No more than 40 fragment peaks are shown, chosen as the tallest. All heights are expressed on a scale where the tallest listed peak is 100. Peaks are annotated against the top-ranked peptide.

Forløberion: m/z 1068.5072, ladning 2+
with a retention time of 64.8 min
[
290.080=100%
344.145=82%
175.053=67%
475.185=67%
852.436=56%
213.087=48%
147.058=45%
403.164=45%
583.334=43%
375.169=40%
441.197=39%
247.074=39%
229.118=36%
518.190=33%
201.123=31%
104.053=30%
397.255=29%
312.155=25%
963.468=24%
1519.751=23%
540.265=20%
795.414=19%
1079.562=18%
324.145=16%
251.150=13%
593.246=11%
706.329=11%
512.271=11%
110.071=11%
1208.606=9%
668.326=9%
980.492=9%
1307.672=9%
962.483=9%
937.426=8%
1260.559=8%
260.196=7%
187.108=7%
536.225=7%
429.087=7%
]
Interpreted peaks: 104.05 Imm-M | 110.07 Imm-H | 147.06 a1 | 175.05 b1 | 201.12 int. DI-CO | 213.09 int. PD | 229.12 int. DI | 251.15 int. HL | 260.20 y2 | 290.08 b2 | 312.16 int. DVP | 324.15 int. WH | 344.15 int. DID | 375.17 a3 | 397.26 y3 | 403.16 b3 | 441.20 int. PDVE | 518.19 b4 | 536.23 int. PDWH | 540.27 int. PDVEV | 583.33 y4 | 668.33 int. PDVEVQ | 795.41 y6 | 852.44 y7 | 962.48 y8-H2O | 963.47 y8-NH3 | 980.49 y8 | 1079.56 y9 | 1208.61 y10 | 1307.67 y11 | 1519.75 y13
Best match: (carb)-MDIDVPDVEVQGPDWHLK (confidence 0.99)
Elemental formula: C94H142N24O31S
Monoisotopic mass: 2134.9994 Da
Precursor error: +0.2 ppm
Share of listed intensity explained: 85%
Precursor neutral mass: 2135.000 Da
Residues the ladder does not order: P6-D7, P13-D14, L17-K18

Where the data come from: Origin (species): Homo sapiens. The sample: clinical group: histologically normal; time: adult; material: CD4+ T cells; extract: basic reversed-phase peptide fractionation; method: basic reversed-phase fractionation, LTQ Orbitrap Velos; fraction: 05. The digestion used trypsin. Fragmentation mode: HCD.